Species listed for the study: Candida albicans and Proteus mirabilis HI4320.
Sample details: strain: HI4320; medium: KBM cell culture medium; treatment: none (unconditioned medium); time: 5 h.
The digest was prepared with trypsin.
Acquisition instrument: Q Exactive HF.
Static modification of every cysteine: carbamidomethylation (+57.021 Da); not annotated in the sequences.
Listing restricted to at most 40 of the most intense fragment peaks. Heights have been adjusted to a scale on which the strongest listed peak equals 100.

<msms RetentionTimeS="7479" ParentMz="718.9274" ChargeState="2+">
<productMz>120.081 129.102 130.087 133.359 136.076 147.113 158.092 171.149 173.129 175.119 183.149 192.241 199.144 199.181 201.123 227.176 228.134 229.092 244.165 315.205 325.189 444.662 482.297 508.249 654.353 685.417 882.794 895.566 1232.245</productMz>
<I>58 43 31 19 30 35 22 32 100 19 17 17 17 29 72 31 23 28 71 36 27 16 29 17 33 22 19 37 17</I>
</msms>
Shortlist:
1. SLLNNPISIAVAPK: 90%
Mods: none | Theoretical neutral mass: 1435.8399 Da | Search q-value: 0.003 | Protein match: ATP-dependent RNA helicase RhlE (rhlE, B4ESW0) | Protein positions: 201-214 | Taxon: Proteus mirabilis | Measured neutral mass: 1435.840 Da
Annotated peaks: 147.113 is y1; 244.165 is y2; 315.205 is y3; 685.417 is y7; 895.566 is y9; 201.123 is b2; 129.102 is y1-H2O; 130.087 is y1-NH3; 173.129 is a2; 199.181 is internal LL-CO; 227.176 is internal LL; 228.134 is internal LN; 229.092 is internal NN; 325.189 is internal NPI; 482.297 is internal PISIA